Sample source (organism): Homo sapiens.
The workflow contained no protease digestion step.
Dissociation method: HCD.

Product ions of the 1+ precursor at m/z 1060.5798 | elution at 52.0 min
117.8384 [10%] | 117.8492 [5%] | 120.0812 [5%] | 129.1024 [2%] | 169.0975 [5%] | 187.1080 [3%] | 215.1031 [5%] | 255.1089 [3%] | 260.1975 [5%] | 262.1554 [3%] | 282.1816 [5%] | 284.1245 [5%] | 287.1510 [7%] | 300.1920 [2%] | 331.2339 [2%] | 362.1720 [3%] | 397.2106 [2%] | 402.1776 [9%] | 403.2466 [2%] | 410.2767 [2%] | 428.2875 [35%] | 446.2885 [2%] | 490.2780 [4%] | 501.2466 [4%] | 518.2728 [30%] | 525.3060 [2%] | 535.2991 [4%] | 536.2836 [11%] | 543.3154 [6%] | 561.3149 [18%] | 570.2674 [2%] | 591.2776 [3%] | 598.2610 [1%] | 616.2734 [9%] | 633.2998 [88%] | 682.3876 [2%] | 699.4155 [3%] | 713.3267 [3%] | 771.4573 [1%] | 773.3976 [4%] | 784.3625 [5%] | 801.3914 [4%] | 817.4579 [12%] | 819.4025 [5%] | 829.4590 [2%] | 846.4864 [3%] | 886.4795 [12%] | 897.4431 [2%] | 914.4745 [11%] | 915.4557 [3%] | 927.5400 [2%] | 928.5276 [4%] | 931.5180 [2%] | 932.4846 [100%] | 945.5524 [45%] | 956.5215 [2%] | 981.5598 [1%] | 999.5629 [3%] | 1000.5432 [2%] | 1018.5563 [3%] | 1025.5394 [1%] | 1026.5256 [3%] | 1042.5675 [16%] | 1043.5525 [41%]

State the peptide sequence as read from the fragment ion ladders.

The neutral mass of the precursor (m/z 1060.5798, 1+) is 1059.573 Da.

Take water plus a proton (19.018) as the start and read the y series from the C-terminus:
y2 260.1975: +241.1797 = a gap that fits K + L/I (order open)
y3 331.2339: +71.0364 = A
y4 428.2875: +97.0536 = P
y5 543.3154: +115.0279 = D
y6 699.4155: +156.1001 = R
y7 846.4864: +147.0709 = F
y8 945.5524: +99.0660 = V
Remaining mass between the last y ion and MH+: 115.03 = D

b ions: N-terminus first, starting mass one proton (1.007):
b2 215.1031: +214.0958 = a gap that fits D + V (order open)
b3 362.1720: +147.0689 = F
b4 518.2728: +156.1008 = R
b5 633.2998: +115.0270 = D
b7 801.3914: +168.0916 = a gap that fits A + P (order open)
b8 914.4745: +113.0831 = L/I
The last b ion falls 128.09 short of MH+ minus water, which corresponds to K

DVFRDPALK, calculated mass 1059.571 Da, is the peptide that was matched. The mass differences alone cannot distinguish L from I.

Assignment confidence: confident
Interpreted peaks: {"120.0812": "F immonium", "129.1024": "y1-H2O", "169.0975": "PA internal", "187.1080": "a2", "215.1031": "b2", "260.1975": "y2", "282.1816": "PAL internal", "284.1245": "DPA internal", "331.2339": "y3", "362.1720": "b3", "397.2106": "DPAL internal", "403.2466": "VFR internal", "410.2767": "y4-H2O", "428.2875": "y4", "490.2780": "a4", "501.2466": "b4-NH3", "518.2728": "b4", "525.3060": "y5-H2O", "543.3154": "y5", "616.2734": "b5-NH3", "633.2998": "b5", "682.3876": "y6-NH3", "699.4155": "y6", "713.3267": "b6-NH3", "773.3976": "a7", "784.3625": "b7-NH3", "801.3914": "b7", "829.4590": "y7-NH3", "846.4864": "y7", "886.4795": "a8", "897.4431": "b8-NH3", "914.4745": "b8", "927.5400": "y8-H2O", "928.5276": "y8-NH3", "945.5524": "y8", "1042.5675": "p-H2O", "1043.5525": "p-NH3"}